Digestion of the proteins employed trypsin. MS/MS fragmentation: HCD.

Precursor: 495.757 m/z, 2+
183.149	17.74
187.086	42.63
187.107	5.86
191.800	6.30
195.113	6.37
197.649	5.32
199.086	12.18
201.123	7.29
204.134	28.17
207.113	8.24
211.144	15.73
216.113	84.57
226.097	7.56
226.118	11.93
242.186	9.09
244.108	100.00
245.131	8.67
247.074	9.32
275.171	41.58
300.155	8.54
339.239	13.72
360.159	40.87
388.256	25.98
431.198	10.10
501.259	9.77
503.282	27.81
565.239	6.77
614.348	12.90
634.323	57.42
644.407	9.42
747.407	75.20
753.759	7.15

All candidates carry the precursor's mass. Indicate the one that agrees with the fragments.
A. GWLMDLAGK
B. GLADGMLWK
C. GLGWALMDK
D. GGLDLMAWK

The peptide is GWLMDLAGK (A). b and y ions that find a matching peak: 7 for A, 0 for B, 0 for C and 0 for D.

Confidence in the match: confident, 99%
Marked peaks: y2-NH3 187.107; y2 204.134; a2 216.113; b2-H2O 226.097; b2 244.108; int LM 245.131; int MD 247.074; y3 275.171; int DLA 300.155; int LMD 360.159; y4 388.256; int MDLA 431.198; y5 503.282; y6 634.323; y7 747.407